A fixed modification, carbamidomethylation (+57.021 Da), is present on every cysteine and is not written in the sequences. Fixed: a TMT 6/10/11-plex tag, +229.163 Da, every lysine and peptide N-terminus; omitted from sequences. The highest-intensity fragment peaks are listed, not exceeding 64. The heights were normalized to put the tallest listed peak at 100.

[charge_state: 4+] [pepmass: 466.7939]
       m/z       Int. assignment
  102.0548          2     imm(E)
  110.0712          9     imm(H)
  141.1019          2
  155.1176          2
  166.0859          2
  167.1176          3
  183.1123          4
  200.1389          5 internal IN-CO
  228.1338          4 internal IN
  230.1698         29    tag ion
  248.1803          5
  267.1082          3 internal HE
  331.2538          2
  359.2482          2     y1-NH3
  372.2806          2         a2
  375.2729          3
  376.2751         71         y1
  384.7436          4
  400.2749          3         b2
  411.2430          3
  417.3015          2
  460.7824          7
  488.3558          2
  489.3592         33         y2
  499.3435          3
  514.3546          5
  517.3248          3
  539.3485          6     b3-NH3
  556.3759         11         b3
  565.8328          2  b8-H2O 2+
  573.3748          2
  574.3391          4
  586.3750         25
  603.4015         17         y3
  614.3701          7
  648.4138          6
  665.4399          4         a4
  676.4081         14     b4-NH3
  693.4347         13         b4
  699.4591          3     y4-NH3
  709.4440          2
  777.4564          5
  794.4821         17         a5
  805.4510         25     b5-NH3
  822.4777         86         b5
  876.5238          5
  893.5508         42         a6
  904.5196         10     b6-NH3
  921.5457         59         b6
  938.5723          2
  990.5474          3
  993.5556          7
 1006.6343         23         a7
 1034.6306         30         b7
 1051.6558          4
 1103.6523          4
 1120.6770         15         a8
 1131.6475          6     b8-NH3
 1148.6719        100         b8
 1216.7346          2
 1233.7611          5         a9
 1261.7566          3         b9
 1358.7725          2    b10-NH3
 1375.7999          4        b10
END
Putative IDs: {"GIRHEVININLK": "99%"}
PTMs: only the fixed ones; Elemental formula: C78[13C]8H148N22[15N]2O21; Error: +0.3 ppm; Matched intensity: 83%; Cleavages seen: 10 of 11; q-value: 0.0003; Source protein: Glutathione S-transferase omega-1 (GSTO1, P78417); Species: Homo sapiens; Neutral mass: 1863.146 Da; Residues whose order the peaks leave open: G1-I2

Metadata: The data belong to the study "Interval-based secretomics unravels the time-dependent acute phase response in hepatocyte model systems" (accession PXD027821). Sample species: Homo sapiens. The peptides come from proteins digested with trypsin. Which instrument? Q Exactive.